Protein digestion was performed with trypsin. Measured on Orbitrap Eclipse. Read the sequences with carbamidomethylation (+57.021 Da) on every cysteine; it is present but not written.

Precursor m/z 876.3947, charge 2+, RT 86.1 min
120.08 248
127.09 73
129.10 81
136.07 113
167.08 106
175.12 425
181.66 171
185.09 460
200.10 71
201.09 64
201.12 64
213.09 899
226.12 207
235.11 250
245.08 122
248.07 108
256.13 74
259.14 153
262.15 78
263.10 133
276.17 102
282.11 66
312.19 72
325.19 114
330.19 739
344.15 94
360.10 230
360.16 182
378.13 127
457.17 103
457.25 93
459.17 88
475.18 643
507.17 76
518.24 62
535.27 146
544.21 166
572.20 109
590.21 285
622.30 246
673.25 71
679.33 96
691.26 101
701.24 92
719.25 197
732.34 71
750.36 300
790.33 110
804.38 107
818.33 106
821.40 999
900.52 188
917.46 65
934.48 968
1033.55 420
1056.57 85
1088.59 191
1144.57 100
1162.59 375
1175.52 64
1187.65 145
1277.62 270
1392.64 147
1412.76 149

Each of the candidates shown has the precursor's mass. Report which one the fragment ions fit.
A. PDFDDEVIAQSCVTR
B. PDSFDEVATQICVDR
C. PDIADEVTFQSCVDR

Answer: A
Matched b and y ions: 16 for A, 4 for B and 2 for C.

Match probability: 90%
Explained peaks:
Imm-F: 120.08
y1: 175.12
a2: 185.09
int(AQ): 200.10
int(VT): 201.12
b2: 213.09
int(DF-CO): 235.11
int(DE): 245.08
int(SC): 248.07
y2-NH3: 259.14
int(DF): 263.10
y2: 276.17
int(DEV): 344.15
int(DDE): 360.10
b3: 360.16
int(DFD): 378.13
b4-H2O: 457.17
int(DDEV): 459.17
b4: 475.18
int(FDDE): 507.17
y4-NH3: 518.24
y4: 535.27
b5-H2O: 572.20
b5: 590.21
y5: 622.30
a6: 691.26
b6-H2O: 701.24
b6: 719.25
y6-H2O: 732.34
y6: 750.36
y7: 821.40
y8: 934.48
y9: 1033.55
y10-H2O: 1144.57
y10: 1162.59
y11: 1277.62
y12: 1392.64